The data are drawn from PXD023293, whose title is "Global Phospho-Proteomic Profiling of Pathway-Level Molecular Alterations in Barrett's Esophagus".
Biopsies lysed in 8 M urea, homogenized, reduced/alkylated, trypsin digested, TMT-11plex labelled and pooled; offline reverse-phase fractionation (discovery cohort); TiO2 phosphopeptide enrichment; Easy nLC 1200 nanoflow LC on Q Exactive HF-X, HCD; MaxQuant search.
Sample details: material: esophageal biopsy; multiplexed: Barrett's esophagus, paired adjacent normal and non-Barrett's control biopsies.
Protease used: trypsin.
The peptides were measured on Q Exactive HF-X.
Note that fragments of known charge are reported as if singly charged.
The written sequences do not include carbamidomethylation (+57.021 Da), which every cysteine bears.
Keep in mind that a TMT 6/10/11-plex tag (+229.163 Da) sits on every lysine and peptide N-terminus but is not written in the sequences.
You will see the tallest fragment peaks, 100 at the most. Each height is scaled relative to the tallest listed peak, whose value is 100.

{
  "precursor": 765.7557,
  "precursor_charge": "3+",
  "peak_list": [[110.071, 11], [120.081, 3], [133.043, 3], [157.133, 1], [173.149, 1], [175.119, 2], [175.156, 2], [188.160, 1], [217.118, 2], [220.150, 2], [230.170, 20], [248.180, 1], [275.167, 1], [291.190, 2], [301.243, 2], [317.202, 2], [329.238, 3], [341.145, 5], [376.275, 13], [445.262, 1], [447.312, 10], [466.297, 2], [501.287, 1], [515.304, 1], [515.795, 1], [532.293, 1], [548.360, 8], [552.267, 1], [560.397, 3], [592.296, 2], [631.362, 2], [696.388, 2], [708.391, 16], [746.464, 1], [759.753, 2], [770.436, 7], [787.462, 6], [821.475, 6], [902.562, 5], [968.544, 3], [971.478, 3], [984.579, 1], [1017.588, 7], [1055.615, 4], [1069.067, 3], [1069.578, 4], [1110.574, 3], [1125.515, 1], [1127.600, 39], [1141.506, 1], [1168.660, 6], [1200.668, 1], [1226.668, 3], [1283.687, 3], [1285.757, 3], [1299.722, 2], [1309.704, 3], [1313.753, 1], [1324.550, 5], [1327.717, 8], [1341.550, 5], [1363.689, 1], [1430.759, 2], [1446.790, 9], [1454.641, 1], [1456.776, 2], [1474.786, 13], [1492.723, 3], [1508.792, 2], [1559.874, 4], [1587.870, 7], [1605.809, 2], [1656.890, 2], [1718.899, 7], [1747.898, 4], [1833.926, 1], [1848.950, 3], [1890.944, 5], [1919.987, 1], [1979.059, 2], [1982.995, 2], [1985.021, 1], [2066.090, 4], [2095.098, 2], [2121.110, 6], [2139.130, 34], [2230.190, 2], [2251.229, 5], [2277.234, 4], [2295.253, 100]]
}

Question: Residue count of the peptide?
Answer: 17 residues long.

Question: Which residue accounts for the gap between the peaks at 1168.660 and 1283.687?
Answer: Taking the difference yields 115.027, in agreement with aspartate (D), residue mass 115.027.

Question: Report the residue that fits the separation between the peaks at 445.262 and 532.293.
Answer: The distance between the peaks is 87.031, which fits the residue mass of serine (S), 87.032.

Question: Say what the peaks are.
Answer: y1 +K at 376.275; y2 +A at 447.312; y3 +T at 548.360; y4 +C at 708.391; y5 +I at 821.475; y6 +F at 968.544; y8 +VT at 1168.660; y9 +D at 1283.687; y12 +PGA at 1508.792; y16 at 1979.059; b1 +S at 317.202; b2 +Q at 445.262; b3 +S at 532.293; b4 +V at 631.362; b5 +R at 787.462; b9 at 1127.600; b10 +V at 1226.668; b11 +T at 1327.717; b12 +F at 1474.786; b13 +I at 1587.870; b14 +C at 1747.898; b15 +T at 1848.950; b16 +A at 1919.987; b5-NH3 at 770.436; b9-NH3 at 1110.574; b11-H2O at 1309.704; b12-H2O at 1456.776; a11 at 1299.722; a12 at 1446.790; a13 at 1559.874; parent-H2O+++ at 759.753; parent at 2295.253; internal PGAD at 341.145; imm. F at 120.081; imm. C(cam) at 133.043; intact tag at 230.170

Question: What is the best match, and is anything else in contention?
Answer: SQSVRPGADVTFICTAK (99%)

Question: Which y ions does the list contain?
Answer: y1, y2, y3, y4, y5, y6, y8, y9, y12 and y16.

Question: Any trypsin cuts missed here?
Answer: None.